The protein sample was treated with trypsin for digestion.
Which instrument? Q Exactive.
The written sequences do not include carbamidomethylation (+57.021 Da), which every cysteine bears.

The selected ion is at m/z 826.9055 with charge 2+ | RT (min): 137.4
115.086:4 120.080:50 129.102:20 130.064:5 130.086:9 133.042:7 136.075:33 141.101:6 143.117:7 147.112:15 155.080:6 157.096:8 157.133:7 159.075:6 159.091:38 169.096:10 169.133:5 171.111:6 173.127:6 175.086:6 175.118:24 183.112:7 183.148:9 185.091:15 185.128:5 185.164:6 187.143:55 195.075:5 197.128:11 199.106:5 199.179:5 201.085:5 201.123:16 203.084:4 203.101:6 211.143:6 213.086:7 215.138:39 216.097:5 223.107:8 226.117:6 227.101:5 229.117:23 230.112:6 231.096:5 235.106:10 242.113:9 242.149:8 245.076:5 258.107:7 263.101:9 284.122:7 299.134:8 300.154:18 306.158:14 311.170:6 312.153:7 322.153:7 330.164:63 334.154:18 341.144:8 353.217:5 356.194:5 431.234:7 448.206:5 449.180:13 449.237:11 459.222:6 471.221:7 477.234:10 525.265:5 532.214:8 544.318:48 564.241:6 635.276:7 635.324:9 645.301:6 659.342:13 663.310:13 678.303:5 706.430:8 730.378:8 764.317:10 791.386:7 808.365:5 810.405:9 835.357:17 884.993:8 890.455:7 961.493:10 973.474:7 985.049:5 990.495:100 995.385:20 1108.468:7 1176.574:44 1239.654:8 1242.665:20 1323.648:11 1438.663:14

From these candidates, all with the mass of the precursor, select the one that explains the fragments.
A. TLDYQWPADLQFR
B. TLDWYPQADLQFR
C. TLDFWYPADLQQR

The answer is C.

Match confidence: almost certain, 99%
Peaks accounted for:
120.080  immonium F
136.075  immonium Y
141.101  int(PA-CO)
159.091  immonium W
169.096  int(PA)
175.118  y1
187.143  a2
197.128  b2-H2O
201.123  int(LD-CO)
215.138  b2
229.117  int(LD)
235.106  int(DF-CO)
242.149  int(LQ)
263.101  int(DF)
284.122  int(PAD)
300.154  int(ADL)
306.158  int(FW-CO)
312.153  b3-H2O
330.164  b3
334.154  int(FW)
431.234  y3
449.180  int(DFW)
449.237  a4
459.222  b4-H2O
477.234  b4
525.265  int(PADLQ)
544.318  y4
645.301  b5-H2O
659.342  y5
663.310  b5
730.378  y6
808.365  b6-H2O
810.405  y7-NH3
973.474  y8-NH3
990.495  y8
1176.574  y9
1323.648  y10
1438.663  y11